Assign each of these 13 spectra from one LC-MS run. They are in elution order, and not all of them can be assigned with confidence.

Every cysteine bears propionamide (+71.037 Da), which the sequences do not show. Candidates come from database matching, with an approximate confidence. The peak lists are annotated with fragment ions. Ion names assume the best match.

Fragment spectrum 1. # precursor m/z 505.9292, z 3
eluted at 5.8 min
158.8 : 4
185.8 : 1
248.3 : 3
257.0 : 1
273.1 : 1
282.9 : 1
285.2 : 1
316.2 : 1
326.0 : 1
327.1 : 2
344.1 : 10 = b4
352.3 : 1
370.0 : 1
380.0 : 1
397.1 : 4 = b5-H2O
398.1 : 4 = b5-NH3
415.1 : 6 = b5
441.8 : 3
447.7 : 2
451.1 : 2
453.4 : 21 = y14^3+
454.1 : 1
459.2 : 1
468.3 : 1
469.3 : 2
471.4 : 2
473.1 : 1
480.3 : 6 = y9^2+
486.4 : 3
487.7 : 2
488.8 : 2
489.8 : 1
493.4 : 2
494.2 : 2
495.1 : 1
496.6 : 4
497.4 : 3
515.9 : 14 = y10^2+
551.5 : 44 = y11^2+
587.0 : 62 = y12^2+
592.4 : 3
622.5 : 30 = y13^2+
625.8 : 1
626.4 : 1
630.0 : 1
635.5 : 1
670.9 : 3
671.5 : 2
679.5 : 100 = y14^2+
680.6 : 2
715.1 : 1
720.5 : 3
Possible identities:
- SANAAAANTAAKPETK: 99%
Theoretical neutral mass: 1514.7689 Da
Mass error: -2.1 ppm
Organism: Eubacterium maltosivorans
Neutral mass: 1514.766 Da
Specificity: one end was not made by the enzyme
Stretches of unproven order: S1-A2, N8-K16

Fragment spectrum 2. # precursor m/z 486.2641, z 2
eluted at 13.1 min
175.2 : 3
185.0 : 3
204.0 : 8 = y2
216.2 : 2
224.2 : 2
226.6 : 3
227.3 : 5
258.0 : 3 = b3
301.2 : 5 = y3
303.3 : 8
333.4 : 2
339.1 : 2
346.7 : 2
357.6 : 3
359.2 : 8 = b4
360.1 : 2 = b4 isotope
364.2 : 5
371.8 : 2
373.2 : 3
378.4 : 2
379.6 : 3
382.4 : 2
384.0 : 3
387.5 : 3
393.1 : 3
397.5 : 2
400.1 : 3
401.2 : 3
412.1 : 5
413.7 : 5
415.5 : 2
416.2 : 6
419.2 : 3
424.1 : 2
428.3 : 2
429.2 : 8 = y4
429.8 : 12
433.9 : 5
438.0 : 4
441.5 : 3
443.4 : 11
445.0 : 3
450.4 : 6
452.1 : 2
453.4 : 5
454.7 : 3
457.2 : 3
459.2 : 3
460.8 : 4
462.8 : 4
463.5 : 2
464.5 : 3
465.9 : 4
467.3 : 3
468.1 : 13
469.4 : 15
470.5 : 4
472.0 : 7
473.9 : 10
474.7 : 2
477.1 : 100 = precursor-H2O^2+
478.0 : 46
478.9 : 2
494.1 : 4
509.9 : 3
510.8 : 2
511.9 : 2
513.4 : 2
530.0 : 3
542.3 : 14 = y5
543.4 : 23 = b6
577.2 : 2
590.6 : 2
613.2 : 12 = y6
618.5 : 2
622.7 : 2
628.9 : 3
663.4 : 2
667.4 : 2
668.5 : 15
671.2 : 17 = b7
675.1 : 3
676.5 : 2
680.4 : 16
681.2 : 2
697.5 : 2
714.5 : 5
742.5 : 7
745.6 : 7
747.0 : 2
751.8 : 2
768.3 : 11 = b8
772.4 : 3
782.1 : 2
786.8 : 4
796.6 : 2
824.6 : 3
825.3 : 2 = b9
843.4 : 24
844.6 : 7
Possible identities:
- DAATALKPGQ: 99%
Theoretical neutral mass: 970.5084 Da
Mass error: +5.4 ppm
Organism: Eubacterium maltosivorans
Neutral mass: 970.514 Da
Specificity: one end was not made by the enzyme
Stretches of unproven order: D1-A3

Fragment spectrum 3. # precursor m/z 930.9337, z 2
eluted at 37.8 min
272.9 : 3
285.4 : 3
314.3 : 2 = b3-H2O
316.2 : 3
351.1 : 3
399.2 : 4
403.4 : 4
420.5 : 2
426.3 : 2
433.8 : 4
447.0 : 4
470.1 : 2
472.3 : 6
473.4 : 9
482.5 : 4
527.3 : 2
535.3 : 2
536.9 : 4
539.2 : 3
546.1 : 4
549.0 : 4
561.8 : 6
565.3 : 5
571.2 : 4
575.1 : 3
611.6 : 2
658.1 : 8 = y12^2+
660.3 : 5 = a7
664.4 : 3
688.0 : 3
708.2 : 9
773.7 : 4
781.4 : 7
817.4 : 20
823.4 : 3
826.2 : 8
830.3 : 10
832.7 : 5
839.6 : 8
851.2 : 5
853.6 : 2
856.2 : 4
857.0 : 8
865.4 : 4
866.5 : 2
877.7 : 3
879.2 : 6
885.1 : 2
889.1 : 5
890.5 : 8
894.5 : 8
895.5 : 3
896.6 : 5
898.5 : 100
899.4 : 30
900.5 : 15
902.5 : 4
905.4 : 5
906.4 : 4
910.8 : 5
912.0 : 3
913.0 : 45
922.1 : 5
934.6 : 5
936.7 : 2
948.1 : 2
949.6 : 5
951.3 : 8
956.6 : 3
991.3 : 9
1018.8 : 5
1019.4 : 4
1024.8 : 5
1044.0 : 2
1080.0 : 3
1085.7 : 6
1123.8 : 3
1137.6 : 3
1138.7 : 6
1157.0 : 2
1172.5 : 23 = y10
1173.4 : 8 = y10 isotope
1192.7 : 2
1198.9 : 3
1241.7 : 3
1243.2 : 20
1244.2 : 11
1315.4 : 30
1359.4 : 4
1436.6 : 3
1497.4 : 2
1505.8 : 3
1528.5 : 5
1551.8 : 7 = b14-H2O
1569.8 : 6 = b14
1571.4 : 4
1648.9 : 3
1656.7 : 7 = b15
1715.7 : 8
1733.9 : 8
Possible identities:
- LAM(+15.99)DVAASEMYNKESGK with an M+1 precursor: 85%
Theoretical neutral mass: 1858.8441 Da
Organism: Eubacterium maltosivorans
Neutral mass: 1859.853 Da (M+1 peak)
Stretches of unproven order: L1-V5, S8-E14, G16-K17

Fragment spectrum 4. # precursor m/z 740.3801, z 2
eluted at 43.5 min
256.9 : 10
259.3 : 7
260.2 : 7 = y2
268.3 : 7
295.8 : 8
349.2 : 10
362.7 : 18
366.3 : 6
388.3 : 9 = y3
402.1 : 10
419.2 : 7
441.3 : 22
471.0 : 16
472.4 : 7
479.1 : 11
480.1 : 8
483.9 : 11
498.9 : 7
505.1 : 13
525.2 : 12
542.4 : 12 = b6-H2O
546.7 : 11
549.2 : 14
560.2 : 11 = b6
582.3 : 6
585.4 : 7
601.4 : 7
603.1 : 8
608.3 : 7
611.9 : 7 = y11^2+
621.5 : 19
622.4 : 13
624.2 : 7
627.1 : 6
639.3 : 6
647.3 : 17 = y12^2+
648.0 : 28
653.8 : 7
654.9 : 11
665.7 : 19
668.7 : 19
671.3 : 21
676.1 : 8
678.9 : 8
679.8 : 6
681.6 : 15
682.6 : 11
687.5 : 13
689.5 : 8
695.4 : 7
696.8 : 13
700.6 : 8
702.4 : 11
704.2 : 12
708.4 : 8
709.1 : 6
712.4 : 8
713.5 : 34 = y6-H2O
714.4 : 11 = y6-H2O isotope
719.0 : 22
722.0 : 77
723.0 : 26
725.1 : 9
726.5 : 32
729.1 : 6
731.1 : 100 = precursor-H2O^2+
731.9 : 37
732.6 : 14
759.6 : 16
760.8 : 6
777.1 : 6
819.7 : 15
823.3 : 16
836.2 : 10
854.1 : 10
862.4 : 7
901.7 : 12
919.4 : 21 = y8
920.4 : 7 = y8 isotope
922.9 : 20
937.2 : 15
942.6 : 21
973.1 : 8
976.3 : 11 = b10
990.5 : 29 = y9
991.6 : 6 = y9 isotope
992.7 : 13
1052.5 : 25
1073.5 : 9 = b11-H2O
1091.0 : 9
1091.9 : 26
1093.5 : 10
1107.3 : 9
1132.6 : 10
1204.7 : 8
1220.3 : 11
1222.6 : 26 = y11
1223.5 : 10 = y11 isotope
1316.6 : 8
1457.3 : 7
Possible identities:
- NAAMTATSIDDKLK with an M+1 precursor: 99%
Theoretical neutral mass: 1477.7446 Da
Organism: Eubacterium maltosivorans
Neutral mass: 1478.746 Da (M+1 peak)
Stretches of unproven order: N1-A2, M4-T5, T7-D10, L13-K14

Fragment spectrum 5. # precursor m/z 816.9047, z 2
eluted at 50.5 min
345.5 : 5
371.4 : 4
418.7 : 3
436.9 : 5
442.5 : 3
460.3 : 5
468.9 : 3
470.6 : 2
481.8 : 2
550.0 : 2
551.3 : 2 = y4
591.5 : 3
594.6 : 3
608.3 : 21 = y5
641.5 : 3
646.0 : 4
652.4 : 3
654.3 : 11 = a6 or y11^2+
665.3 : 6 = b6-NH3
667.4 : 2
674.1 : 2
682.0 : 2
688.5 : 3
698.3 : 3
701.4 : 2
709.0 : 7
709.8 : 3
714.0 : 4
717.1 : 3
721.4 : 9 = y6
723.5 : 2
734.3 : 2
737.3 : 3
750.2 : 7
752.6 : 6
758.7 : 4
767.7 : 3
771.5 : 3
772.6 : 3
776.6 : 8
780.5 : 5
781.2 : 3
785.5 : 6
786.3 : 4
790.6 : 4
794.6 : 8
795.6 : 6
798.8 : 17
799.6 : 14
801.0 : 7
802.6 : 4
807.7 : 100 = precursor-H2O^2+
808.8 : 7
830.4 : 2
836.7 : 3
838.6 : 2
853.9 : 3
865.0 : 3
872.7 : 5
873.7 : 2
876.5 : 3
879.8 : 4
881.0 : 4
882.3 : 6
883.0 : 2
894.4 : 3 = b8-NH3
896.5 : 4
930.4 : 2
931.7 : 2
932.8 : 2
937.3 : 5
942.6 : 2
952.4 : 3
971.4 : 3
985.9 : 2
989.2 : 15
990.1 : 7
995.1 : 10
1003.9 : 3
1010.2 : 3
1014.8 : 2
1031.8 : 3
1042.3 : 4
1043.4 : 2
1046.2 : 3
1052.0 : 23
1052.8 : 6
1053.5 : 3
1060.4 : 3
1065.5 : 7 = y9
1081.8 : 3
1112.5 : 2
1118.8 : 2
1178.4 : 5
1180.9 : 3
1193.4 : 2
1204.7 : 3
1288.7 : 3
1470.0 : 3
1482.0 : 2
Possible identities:
- QPVELDQTLGQEM(+15.99)K with an M+1 precursor: 98%
Theoretical neutral mass: 1630.7872 Da
Organism: Eubacterium maltosivorans
Neutral mass: 1631.795 Da (M+1 peak)
Stretches of unproven order: Q1-L5, D6-T8, Q11-K14

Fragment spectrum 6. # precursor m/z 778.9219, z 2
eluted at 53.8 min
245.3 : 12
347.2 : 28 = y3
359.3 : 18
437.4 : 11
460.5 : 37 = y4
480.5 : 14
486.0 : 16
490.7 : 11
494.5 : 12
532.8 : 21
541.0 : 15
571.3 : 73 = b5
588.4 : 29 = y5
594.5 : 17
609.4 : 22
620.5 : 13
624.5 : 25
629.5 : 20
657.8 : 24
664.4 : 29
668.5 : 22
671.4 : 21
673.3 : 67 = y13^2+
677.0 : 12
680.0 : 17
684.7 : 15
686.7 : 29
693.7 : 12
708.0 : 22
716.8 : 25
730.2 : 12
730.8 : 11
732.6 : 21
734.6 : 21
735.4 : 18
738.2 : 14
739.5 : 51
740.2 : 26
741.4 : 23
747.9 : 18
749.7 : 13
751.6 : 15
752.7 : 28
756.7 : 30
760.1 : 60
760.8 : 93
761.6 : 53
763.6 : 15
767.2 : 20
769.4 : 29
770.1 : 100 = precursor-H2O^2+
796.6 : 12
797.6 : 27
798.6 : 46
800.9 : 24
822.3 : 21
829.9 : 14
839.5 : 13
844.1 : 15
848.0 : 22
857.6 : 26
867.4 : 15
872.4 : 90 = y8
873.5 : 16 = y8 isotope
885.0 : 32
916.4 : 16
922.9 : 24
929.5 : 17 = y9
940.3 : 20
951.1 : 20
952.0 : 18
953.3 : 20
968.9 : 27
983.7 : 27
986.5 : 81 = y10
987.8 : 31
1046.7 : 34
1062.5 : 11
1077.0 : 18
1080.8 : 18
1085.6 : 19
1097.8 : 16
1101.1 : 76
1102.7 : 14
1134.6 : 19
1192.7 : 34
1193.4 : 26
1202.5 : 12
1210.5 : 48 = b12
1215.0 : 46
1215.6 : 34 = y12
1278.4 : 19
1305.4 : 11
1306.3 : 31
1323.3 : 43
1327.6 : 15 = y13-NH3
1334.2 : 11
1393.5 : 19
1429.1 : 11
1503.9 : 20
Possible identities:
- VLENN(+0.98)GGGNIQIISK: 85%
- VLEN(+0.98)NGGGNIQIISK: 15%
Theoretical neutral mass: 1555.8206 Da
Mass error: +5.6 ppm
Organism: Eubacterium maltosivorans
Neutral mass: 1555.829 Da
Stretches of unproven order: V1-L2, N4-N5, G8-I10, I13-K15

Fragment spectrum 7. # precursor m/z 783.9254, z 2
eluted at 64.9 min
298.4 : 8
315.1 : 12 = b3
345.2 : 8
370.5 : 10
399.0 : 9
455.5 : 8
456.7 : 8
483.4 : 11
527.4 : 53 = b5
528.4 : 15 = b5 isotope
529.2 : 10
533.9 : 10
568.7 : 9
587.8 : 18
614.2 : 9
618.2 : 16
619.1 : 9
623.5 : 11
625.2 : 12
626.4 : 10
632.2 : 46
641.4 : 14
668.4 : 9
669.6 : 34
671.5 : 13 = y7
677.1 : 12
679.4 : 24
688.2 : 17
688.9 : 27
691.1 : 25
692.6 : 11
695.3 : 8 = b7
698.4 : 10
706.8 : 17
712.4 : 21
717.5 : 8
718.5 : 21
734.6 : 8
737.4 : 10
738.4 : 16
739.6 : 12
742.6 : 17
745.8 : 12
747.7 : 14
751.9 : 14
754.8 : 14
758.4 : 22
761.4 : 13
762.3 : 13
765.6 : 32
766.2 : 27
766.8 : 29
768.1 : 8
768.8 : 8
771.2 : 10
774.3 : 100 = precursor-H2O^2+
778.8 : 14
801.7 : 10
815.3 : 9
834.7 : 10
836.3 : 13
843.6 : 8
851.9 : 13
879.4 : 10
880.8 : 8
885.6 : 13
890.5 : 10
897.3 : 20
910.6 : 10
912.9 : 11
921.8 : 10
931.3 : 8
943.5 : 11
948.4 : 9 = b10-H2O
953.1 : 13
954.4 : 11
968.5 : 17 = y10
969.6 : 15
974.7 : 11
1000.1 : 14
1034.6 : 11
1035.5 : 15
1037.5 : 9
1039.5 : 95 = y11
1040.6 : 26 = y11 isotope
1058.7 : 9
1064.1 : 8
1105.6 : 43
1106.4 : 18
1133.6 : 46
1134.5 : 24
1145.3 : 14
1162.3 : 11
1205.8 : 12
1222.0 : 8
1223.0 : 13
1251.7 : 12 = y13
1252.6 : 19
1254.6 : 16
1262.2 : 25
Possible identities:
- SARPDAPAEAVLAAAR with an M+1 precursor: 98%
Theoretical neutral mass: 1564.8322 Da
Organism: Eubacterium maltosivorans
Neutral mass: 1565.836 Da (M+1 peak)
Stretches of unproven order: S1-R3, P4-D5, A8-E9, A10-R16

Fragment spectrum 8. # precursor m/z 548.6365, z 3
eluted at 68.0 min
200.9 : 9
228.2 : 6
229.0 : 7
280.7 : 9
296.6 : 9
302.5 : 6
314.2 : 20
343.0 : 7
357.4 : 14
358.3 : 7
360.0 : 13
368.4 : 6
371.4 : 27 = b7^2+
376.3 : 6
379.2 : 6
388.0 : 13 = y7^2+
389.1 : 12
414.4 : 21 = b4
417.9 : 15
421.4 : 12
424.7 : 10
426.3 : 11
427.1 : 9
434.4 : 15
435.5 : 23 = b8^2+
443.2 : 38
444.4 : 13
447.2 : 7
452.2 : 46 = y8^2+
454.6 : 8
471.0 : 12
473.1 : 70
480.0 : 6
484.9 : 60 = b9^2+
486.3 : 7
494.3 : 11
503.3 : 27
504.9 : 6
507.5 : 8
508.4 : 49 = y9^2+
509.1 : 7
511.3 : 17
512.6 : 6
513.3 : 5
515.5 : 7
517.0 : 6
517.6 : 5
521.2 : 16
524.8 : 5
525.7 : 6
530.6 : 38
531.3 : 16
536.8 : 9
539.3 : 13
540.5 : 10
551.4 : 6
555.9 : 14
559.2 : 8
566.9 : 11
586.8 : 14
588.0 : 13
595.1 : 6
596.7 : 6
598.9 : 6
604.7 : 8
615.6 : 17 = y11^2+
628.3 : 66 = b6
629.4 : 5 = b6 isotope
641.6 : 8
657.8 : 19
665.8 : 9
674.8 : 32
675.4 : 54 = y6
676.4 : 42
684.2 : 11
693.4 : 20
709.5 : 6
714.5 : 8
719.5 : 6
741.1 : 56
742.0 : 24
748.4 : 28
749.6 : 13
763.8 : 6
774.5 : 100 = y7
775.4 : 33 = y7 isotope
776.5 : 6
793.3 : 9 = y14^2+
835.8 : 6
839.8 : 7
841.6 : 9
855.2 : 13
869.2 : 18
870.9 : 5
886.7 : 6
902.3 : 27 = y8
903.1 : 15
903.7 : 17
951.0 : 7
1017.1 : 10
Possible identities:
- GKDITIIQVDNGELK with an M+1 precursor: 60%
- GKDITIIQVDN(+0.98)GELK: 30%
Organism: Eubacterium maltosivorans
Neutral mass: 1642.888 Da (M+1 peak)

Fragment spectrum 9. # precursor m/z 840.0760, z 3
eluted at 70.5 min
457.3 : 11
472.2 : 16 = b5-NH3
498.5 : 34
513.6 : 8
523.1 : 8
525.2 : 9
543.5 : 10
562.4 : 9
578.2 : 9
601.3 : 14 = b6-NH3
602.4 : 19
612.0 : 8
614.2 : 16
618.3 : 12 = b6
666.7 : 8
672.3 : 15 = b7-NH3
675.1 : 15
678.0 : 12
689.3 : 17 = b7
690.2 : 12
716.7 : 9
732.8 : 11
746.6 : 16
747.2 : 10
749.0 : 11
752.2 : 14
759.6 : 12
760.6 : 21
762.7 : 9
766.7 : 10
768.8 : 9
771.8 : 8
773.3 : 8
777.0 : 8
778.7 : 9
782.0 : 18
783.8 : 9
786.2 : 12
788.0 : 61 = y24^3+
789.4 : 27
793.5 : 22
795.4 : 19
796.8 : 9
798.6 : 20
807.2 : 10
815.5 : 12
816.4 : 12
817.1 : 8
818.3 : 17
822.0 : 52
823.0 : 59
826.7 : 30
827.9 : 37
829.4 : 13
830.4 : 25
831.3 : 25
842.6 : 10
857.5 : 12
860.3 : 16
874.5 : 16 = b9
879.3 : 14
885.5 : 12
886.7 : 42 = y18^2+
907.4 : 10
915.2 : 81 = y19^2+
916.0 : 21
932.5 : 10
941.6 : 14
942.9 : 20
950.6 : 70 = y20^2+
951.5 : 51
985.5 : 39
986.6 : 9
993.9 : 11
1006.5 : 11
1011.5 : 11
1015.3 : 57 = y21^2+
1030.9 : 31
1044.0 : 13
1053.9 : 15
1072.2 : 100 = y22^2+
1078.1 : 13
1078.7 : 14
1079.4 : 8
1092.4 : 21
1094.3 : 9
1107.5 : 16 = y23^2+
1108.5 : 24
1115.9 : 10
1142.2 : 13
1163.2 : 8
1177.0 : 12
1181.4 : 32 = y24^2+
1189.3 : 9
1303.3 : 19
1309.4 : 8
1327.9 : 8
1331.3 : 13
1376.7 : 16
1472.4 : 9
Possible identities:
- GVFANEAGQGTSAIM(+15.99)AGSADVSHPVK with an M+1 precursor: 98%
Theoretical neutral mass: 2516.1966 Da
Organism: Eubacterium maltosivorans
Neutral mass: 2517.206 Da (M+1 peak)
Stretches of unproven order: G1-V2, G10-K26

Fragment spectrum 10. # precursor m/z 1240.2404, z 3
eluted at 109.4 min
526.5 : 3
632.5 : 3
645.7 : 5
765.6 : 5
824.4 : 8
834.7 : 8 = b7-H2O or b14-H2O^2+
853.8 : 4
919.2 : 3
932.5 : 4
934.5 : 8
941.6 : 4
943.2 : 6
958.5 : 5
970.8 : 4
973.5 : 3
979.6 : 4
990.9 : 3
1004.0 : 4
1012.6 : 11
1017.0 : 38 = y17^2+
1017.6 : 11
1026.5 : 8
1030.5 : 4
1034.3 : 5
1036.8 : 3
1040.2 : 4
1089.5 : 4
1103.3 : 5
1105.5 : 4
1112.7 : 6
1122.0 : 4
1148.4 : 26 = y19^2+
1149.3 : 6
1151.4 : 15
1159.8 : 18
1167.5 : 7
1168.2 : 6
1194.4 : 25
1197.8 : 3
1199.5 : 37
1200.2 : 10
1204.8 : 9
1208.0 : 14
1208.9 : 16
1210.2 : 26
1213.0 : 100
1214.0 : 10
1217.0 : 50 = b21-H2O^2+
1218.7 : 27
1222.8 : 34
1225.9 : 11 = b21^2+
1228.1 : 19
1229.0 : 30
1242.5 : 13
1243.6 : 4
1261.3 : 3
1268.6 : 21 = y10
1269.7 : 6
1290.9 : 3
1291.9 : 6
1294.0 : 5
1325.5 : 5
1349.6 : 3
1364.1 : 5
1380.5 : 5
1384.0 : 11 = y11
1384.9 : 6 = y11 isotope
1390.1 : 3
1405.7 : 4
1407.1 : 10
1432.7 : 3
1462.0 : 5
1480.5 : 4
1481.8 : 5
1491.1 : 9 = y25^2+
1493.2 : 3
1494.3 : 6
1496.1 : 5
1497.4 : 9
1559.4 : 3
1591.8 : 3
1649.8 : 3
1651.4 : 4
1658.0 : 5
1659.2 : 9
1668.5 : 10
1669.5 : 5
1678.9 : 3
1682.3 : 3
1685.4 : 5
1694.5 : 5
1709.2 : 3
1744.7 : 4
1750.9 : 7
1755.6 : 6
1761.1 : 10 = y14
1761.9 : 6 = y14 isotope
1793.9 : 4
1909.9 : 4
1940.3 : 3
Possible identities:
- QLNACHNVTQQDFDSGKTYLDYM(+15.99)NENVDVLR with an M+1 precursor: 75%
Neutral mass: 3717.699 Da (M+1 peak)

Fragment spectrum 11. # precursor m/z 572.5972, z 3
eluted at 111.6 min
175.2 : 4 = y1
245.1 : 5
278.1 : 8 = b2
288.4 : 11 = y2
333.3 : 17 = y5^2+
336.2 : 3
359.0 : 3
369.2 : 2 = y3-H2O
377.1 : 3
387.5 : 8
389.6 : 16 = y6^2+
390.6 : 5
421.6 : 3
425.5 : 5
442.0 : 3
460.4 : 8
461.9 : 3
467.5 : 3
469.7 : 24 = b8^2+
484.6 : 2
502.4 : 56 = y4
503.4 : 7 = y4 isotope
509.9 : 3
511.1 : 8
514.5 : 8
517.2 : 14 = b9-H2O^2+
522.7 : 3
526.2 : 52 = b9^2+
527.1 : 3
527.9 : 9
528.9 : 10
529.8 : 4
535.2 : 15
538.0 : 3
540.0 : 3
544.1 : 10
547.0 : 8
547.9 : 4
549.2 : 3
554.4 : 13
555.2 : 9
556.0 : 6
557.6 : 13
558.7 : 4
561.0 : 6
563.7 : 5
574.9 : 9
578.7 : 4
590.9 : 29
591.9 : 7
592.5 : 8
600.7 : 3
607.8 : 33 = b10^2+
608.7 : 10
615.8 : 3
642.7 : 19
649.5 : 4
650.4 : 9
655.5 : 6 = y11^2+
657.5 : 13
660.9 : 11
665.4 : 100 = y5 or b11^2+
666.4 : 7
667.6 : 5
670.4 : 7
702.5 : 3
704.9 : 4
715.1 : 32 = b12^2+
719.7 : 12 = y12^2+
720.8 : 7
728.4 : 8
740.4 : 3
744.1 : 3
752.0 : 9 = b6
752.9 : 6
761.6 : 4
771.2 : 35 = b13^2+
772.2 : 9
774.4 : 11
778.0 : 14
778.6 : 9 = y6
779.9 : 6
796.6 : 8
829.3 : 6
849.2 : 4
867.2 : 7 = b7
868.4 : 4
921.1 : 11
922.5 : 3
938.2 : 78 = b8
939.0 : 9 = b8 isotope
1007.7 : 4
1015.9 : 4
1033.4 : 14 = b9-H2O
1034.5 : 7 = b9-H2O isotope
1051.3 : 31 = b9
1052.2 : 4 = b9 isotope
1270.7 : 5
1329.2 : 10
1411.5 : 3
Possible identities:
- NYESEEDALYDVLR: 99%
Theoretical neutral mass: 1714.7686 Da
Mass error: +0.7 ppm
Organism: Eubacterium maltosivorans
Neutral mass: 1714.770 Da
Specificity: one end was not made by the enzyme
Stretches of unproven order: N1-Y2, S4-E6, D11-V12

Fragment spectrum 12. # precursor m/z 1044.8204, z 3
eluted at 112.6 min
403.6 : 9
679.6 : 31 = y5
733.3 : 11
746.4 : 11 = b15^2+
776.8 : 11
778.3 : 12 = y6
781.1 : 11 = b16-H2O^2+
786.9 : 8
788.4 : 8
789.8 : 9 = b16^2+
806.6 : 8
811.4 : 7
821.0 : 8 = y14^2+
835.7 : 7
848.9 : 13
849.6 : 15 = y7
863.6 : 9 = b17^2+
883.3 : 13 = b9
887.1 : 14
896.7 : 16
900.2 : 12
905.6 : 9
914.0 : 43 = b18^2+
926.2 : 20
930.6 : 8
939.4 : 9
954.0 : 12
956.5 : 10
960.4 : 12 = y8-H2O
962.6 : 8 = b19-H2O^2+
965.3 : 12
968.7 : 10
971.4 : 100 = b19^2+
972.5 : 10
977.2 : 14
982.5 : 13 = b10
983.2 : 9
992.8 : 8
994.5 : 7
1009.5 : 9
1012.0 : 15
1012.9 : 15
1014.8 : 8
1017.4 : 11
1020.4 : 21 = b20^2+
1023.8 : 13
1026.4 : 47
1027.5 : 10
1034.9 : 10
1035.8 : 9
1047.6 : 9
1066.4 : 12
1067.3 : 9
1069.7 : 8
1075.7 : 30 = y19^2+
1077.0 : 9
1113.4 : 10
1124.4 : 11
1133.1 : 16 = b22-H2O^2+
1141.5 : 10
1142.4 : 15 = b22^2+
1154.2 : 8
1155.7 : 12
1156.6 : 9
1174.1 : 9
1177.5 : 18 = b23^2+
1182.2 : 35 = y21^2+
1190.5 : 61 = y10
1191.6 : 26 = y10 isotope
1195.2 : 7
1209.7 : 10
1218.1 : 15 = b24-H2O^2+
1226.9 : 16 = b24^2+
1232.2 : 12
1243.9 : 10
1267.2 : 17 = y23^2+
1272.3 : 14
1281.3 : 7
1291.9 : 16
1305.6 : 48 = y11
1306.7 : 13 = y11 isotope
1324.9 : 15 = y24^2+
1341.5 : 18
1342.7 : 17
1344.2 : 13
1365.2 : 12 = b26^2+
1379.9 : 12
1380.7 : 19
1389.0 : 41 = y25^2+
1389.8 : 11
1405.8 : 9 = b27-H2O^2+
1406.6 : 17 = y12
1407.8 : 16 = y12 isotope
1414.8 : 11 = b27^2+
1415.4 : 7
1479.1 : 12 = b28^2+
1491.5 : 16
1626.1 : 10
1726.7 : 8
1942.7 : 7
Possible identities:
- LAGIEDAVNVGDHEASFTDPDEAVEFVER with an M+1 precursor: 99%
Theoretical neutral mass: 3130.4367 Da
Organism: Eubacterium maltosivorans
Neutral mass: 3131.439 Da (M+1 peak)
Stretches of unproven order: L1-I4, A7-V8, G11-A15, D21-E22, E25-F26

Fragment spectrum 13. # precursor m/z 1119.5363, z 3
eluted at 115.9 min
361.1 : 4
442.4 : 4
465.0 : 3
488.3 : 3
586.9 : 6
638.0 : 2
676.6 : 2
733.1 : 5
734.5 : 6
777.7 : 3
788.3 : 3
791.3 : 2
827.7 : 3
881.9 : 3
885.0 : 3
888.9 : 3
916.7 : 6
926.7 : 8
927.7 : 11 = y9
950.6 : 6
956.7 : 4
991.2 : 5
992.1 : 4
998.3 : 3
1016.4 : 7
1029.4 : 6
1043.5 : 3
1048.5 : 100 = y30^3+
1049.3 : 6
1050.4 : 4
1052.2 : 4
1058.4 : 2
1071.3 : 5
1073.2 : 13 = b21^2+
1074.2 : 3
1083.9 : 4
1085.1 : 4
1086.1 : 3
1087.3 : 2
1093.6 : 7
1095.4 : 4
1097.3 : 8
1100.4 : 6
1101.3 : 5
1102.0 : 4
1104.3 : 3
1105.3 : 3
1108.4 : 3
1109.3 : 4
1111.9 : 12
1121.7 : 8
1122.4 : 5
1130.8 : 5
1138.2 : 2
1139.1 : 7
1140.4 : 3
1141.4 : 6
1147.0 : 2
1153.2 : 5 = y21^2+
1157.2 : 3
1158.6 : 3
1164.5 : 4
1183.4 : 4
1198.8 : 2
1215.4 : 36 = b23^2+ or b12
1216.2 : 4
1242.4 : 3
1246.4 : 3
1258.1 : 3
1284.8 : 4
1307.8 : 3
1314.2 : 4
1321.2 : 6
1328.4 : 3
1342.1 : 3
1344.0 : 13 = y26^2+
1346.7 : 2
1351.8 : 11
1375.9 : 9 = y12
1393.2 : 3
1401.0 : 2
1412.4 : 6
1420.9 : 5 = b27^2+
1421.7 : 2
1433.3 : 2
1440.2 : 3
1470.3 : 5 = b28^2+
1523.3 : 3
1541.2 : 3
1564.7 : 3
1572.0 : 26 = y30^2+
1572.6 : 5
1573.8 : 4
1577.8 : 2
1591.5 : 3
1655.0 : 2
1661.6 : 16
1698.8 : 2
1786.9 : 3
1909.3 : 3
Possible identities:
- NVPM(+15.99)NVGGGPLYGHSALGEDYVWPELAVN(+0.98)GAR: 70%
Neutral mass: 3355.587 Da

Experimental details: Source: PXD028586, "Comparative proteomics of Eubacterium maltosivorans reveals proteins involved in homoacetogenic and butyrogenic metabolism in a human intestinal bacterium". Origin (species): Eubacterium maltosivorans. Cells harvested at late exponential phase; in-stage-tip preparation with DTT reduction, acrylamide alkylation, on-tip trypsin digestion on C18 membranes; nanoLC-MS/MS on an LTQ-Orbitrap XL. Experimental condition: material: cells; time: late exponential phase. Protein cleavage by trypsin. Fragmentation was done with CID. Fragment tolerance: 0.5 m/z.